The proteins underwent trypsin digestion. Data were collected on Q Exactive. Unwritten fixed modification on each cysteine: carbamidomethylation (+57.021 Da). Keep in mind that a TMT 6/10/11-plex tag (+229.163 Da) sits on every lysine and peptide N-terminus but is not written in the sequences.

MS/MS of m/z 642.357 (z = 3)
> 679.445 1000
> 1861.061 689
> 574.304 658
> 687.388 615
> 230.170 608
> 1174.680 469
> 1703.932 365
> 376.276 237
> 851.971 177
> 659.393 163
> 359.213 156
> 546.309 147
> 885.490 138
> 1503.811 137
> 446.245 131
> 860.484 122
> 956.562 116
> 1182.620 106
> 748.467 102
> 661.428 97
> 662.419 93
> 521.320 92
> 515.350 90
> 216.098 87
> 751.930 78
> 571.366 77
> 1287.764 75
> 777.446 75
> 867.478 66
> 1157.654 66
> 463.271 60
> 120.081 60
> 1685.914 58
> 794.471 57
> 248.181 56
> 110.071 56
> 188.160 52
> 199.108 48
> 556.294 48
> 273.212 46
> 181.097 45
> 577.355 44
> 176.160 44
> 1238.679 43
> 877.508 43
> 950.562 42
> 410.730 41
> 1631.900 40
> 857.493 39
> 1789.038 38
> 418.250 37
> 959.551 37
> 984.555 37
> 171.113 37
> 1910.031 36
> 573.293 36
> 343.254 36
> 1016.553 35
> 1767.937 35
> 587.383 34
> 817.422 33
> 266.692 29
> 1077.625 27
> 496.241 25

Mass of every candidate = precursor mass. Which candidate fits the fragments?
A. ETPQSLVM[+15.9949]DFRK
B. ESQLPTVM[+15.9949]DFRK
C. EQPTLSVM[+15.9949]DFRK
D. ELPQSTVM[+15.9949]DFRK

B, i.e. ESQLPTVM[+15.9949]DFRK.

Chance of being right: 99%
Marked peaks: 679.45 [y3] | 574.30 [b3] | 687.39 [b4] | 230.17 [whole tag] | 1174.68 [y8-CH4SO] | 376.28 [y1] | 659.39 [a4] | 359.21 [b1] | 546.31 [a3] | 885.49 [b6] | 446.25 [b2] | 956.56 [a7] | 1182.62 [b9-CH4SO] | 662.42 [y3-NH3] | 515.35 [y2-NH3] | 216.10 [internal SQ] | 1287.76 [y9-CH4SO] | 777.45 [y4-NH3] | 867.48 [b6-H2O] | 120.08 [immonium F] | 794.47 [y4] | 199.11 [internal PT] | 556.29 [b3-H2O] | 181.10 [internal PT-H2O] | 1238.68 [y8] | 877.51 [y5-CH4SO] | 857.49 [a6] | 418.25 [a2] | 984.56 [b7] | 171.11 [internal PT-CO] | 266.69 [y2++] | 1077.63 [y7-CH4SO]